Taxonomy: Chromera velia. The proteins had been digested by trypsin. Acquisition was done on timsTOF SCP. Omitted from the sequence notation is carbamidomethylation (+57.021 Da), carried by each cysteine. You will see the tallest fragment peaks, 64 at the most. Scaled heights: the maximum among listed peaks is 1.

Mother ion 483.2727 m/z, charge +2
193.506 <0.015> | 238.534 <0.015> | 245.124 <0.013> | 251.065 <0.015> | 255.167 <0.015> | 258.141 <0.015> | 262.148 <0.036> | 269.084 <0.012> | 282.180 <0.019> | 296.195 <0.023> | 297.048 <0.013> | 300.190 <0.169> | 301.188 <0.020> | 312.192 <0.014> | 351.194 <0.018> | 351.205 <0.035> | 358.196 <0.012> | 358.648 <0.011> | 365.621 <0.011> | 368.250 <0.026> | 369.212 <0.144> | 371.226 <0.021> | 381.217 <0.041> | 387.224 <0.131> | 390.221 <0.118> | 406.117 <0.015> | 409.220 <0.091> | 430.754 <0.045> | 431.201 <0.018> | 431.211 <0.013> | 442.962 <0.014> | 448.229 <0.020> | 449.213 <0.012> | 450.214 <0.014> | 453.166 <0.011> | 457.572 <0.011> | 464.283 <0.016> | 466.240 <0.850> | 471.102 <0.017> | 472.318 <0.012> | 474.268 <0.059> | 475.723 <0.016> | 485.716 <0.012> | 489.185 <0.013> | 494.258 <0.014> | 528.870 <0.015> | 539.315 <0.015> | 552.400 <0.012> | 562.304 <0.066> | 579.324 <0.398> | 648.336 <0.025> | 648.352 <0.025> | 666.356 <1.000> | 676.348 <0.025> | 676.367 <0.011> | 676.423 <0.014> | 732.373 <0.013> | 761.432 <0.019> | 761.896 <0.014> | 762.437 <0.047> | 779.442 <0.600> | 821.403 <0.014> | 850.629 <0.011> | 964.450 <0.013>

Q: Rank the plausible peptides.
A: SVLSLGFSR
Chance of being right: 99%

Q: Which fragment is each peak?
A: y2-NH3 245.124, y2 262.148, b3-H2O 282.180, b3 300.190, b4-H2O 369.212, internal LSLG 371.226, y7-H2O++ 381.217, b4 387.224, y7++ 390.221, y3 409.220, y8-H2O++ 430.754, y4-H2O 448.229, y4-NH3 449.213, y4 466.240, parent-H2O++ 474.268, b6-H2O 539.315, y5-NH3 562.304, y5 579.324, y6-H2O 648.352, y6 666.356, y7-H2O 761.432, y7 779.442

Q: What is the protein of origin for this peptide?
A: photosystem I (psaB, D9IXI4), residues 496 to 504.

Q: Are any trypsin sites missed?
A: Count: 0.